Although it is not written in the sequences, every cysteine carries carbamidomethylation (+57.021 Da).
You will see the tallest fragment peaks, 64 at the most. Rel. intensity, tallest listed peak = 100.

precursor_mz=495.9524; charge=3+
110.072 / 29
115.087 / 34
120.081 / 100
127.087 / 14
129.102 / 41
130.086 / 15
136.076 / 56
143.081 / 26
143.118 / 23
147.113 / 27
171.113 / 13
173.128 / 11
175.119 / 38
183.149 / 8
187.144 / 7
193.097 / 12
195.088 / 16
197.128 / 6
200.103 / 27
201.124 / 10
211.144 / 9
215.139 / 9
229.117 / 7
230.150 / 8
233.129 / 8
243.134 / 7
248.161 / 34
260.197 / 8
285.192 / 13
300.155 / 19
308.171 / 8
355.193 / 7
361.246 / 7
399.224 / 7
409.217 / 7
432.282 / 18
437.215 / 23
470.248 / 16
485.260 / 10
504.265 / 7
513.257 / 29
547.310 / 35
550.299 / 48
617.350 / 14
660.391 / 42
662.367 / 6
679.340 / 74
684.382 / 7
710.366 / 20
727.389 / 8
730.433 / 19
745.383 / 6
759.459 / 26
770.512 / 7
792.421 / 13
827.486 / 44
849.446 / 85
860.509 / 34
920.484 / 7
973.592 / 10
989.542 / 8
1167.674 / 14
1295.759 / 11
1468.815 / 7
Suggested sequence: FK(carb)GHITVLDAITK
Certainty: 0.85
Not ruled out: -
Modified residues: carbamylation on K2 | Molecular formula: C68H112N18O19 | Precursor mass error: +0.2 ppm | Intensity explained: 42% | Neutral mass: 1484.835 Da
Assigned peaks: imm(H) at 110.07 | imm(F) at 120.08 | y1-H2O+ at 129.10 | y1-NH3+ at 130.09 | y1+ at 147.11 | y2-H2O+ at 230.15 | y2+ at 248.16 | LDA internal at 300.16 | GHI internal at 308.17 | b6-H2O++ at 355.19 | y3+ at 361.25 | VLDA internal at 399.22 | GHIT internal at 409.22 | y4+ at 432.28 | a4+ at 485.26 | b4+ at 513.26 | y5+ at 547.31 | y6+ at 660.39 | b6-NH3+ at 710.37 | b6+ at 727.39 | y7+ at 759.46 | y8+ at 860.51 | y9+ at 973.59 | y11+ at 1167.67

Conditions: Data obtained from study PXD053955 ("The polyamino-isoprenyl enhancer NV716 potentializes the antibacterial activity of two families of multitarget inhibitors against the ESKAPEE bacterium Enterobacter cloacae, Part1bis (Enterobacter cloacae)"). The origin of the sample is Enterobacter cloacae. Experimental condition: strain: ATCC 23355; material: cell lysate; extract: streptavidin enrichment of click-labelled proteins. Protein digestion was performed with trypsin. MS instrument: Q Exactive Plus. Fragment peaks have been charge-reduced to 1+ wherever their charge could be determined.